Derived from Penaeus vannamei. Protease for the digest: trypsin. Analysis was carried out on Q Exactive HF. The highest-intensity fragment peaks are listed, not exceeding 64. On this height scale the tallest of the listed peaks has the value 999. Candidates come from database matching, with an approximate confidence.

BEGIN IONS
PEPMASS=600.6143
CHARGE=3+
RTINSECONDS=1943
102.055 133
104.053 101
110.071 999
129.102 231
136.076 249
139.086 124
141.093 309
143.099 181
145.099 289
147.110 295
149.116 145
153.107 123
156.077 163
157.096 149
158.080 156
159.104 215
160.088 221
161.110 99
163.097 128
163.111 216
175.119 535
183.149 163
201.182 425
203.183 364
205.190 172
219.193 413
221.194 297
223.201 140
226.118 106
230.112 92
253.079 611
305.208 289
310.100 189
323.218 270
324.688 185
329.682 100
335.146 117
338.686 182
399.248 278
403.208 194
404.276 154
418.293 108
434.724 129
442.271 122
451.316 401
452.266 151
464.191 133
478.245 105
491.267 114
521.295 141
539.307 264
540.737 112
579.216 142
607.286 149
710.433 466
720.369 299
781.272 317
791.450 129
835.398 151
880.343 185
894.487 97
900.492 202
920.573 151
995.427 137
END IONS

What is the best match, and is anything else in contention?
(itraq8)-FSHEC(cam)N(deam)LEMTAR (near certain, 99%)

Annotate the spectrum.
175.119 → y(1) +R
478.245 → y(4) +MTA
607.286 → y(5) +E
720.369 → y(6) +L
835.398 → y(7) +N(deam)
995.427 → y(8) +C(cam)
539.307 → b(2) +(itraq8)-FS
338.686 → b(3)²⁺ +H
403.208 → b(4)²⁺ +E
540.737 → b(6)²⁺ +C(cam)N(deam)
521.295 → b(2)-H2O
329.682 → b(3)-H2O²⁺
102.055 → imm. E
104.053 → imm. M
110.071 → imm. H

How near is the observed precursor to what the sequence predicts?
m/z calculated: 600.6168. Resulting error: -4.1 ppm.

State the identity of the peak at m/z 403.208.
The peak at m/z 403.208 belongs to b(4)²⁺, i.e. the first 4 residues (FSHE), charge 2+.

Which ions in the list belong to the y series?
y1, y4, y5, y6, y7 and y8.